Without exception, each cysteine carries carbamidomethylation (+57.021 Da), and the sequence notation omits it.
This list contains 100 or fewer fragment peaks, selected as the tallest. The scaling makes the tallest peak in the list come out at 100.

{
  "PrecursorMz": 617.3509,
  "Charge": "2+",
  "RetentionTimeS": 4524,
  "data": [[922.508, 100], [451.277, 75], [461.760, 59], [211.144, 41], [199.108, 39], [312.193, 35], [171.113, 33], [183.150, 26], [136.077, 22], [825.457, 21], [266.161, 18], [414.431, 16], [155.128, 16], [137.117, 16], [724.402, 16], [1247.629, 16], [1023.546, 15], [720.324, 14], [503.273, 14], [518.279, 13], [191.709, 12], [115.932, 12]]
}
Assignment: LPTPTSSVPAQK(+8)
ID confidence: confident
Modified residues: a heavy SILAC label on K12 | Chemical formula: C48[13C]6H92N12[15N]2O18 | Monoisotopic mass: 1232.6856 Da | Precursor mass error: +1.3 ppm | Cleavages seen: 6 of 11 | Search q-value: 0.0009 | Protein match: WW domain-containing adapter protein with coiled-coil (WAC, Q9BTA9) | Protein positions: 291-302 | Protein's organism: Homo sapiens | Measured neutral mass: 1232.687 Da
Assigned peaks:
y9: 922.508
y4: 451.277
y9^2: 461.760
b2: 211.144
int(PT): 199.108
b3: 312.193
int(PT-CO): 171.113
a2: 183.150
y8: 825.457
y2-NH3: 266.161
y1: 155.128
y1-H2O: 137.117
y7: 724.402
y10: 1023.546
y10-H2O^2: 503.273

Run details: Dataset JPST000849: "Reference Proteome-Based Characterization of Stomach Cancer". The sample is from Homo sapiens. Sample details: strain: SNU-5; material: cells; health: stomach cancer; fraction: fraction 7. The protease used was trypsin. Setup: Q Exactive, HCD.